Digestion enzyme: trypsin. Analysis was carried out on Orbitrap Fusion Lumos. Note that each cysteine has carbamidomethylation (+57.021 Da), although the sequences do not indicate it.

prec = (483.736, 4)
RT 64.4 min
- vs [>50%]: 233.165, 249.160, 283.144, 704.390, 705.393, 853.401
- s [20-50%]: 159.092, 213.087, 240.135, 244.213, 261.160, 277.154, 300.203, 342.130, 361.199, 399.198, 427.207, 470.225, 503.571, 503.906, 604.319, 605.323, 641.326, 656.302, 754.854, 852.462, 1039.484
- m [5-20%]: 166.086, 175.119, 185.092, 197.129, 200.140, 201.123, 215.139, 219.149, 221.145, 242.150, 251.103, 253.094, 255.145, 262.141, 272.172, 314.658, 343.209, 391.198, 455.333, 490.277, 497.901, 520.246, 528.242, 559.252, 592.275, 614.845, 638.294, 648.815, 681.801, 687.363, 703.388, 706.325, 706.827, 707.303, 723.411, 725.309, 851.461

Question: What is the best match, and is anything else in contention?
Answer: IYFPDEKWPDLEHDK, probability 0.99

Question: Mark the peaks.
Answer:
- 262.141: y2
- 399.198: y3
- 528.242: y4
- 641.326: y5
- 853.401: y7
- 427.207: y7²⁺
- 1039.484: y8
- 520.246: y8²⁺
- 648.815: y10²⁺
- 706.325: y11²⁺
- 754.854: y12²⁺
- 503.571: y12³⁺
- 277.154: b2
- 249.160: a2
- 342.130: int(PDE)
- 470.225: int(PDEK)
- 559.252: int(DEKW)
- 592.275: int(PDLEH)
- 656.302: int(PDEKW)
- 707.303: int(PDLEHD)
- 159.092: immonium W
- 503.906: y12³⁺ M+1
- 706.827: y11²⁺ M+1
Another precursor seems to contribute: LFVNFAPR (2+), giving y1 175.119, b2 261.160, y2 272.172, y3 343.209, y4 490.277, y5 604.319, y6 703.388